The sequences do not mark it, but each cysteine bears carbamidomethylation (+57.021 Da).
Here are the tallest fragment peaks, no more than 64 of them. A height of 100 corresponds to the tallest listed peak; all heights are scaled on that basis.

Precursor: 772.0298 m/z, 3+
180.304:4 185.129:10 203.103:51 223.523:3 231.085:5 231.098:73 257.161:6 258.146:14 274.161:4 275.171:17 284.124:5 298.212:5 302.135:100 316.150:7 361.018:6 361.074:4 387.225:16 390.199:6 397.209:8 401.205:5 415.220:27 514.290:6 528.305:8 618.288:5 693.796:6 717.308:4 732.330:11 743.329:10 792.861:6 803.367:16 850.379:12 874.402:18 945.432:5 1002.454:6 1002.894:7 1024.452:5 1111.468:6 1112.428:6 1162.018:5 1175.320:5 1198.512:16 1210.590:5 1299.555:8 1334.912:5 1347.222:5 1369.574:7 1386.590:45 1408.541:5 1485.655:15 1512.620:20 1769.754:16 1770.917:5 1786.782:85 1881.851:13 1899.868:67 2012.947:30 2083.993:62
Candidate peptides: unassigned
Neutral mass: 2313.068 Da

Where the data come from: Sample organism: Saccharomyces cerevisiae. The sample: material: affinity pull-down eluate. Cleavage enzyme: trypsin. The peptides were measured on Orbitrap Fusion Lumos. The peak lists were processed by MaxQuant, which moves fragments of known charge to their 1+ m/z.